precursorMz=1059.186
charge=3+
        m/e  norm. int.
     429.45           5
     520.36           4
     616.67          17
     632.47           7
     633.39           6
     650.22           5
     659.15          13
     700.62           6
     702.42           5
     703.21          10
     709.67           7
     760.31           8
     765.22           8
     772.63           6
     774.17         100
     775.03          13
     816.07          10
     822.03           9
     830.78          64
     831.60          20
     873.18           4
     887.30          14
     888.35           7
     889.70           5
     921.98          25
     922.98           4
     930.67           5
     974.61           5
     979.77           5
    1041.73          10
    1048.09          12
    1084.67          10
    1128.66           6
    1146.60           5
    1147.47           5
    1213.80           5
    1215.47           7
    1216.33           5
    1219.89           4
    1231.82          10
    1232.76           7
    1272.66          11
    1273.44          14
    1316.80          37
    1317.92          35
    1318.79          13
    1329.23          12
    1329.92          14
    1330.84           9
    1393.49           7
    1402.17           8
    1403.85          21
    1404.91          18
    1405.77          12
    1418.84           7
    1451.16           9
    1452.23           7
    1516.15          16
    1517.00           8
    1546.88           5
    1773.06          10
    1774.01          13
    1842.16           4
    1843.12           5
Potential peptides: {"NNGGGHLN(-17.03)HSLFWELLSPNSEEKGTVVEK": 0.25, "N(-17.03)NGGGHLNHSLFWELLSPNSEEKGTVVEK": 0.25, "NN(-17.03)GGGHLNHSLFWELLSPNSEEKGTVVEK": 0.25, "something unlisted": 0.25}
Too few site-determining ions to place the modification firmly.
Measured neutral mass: 3174.536 Da
Matched peaks for the leading candidate: 774.17: b14^2 | 830.78: b15^2 | 1316.80: y12 | 1317.92: y12 M+1 | 1403.85: y13 | 1404.91: y13 M+1 | 616.67: b12^2 | 887.30: b16^2 | 1774.01: b16 M+1 | 659.15: y12^2 | 1272.66: b23^2 | 1773.06: b16 | 1231.82: b12 | 1084.67: b11 | 1451.16: b27^2 | 765.22: b14-H2O^2 or y20^3 | 1232.76: b12 M+1 | 1215.47: y21^2 | 709.67: b13^2 | 930.67: b17^2 | 1546.88: b14 | 1843.12: b17-H2O M+1 | 1146.60: y20^2 | 702.42: y13^2 | 889.70: y8 | 1213.80: b12-H2O | 1219.89: y11 | 520.36: b6-NH3 | 1842.16: b17-H2O

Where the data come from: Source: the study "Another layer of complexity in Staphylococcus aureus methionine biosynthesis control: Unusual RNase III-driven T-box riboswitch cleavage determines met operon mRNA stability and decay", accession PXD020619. In terms of species, the sample is from Staphylococcus aureus subsp. aureus str. Newman. Sample conditions: strain: Newman; material: cells; medium: chemically defined medium without methionine; treatment: methionine addition after methionine deprivation; dose: 10 mM methionine. Digestion was done with trypsin. Low-resolution MS/MS; allow 0.5 m/z on fragment masses.